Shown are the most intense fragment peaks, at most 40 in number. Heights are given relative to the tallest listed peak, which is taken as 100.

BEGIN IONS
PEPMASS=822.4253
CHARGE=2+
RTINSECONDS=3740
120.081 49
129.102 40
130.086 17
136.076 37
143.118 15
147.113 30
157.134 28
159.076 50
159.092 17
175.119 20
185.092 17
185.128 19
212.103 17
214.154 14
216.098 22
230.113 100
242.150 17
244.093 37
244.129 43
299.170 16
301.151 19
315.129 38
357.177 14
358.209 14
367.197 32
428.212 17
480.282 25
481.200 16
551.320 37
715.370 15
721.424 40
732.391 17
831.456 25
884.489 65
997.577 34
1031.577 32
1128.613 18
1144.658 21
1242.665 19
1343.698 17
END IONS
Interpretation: TGAATNMIYGIALGYK (confidence 0.99)
Calculated mass: 1642.8389 Da
Mass error: -1.7 ppm
Matched intensity: 60%
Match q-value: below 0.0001
Source protein: H(+)-exporting diphosphatase (PHATR_21183, B5Y460)
Organism: Phaeodactylum tricornutum
Precursor neutral mass: 1642.836 Da
Assigned peaks: 147.113 y1, 367.197 y3, 480.282 y4, 551.320 y5, 721.424 y7, 884.489 y8, 997.577 y9, 1128.613 y10, 1242.665 y11, 1343.698 y12, 159.076 b2, 230.113 b3, 301.151 b4, 129.102 y1-H2O, 130.086 y1-NH3, 212.103 b3-H2O, 216.098 internal TN, 242.150 internal GIA, 244.129 internal AAT, 136.076 immonium Y
Further peaks fit a co-eluting peptide: AINEALSLVQDIQTK, 2+, precursor 821.95. Ions: 185.128 b2, 299.170 b3, 428.212 b4, 732.391 y6, 831.456 y7, 1031.577 y9, 1144.658 y10

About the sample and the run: This one is from Phaeodactylum tricornutum. The sample: material: cells. Protease: trypsin. MS instrument: Q Exactive Plus.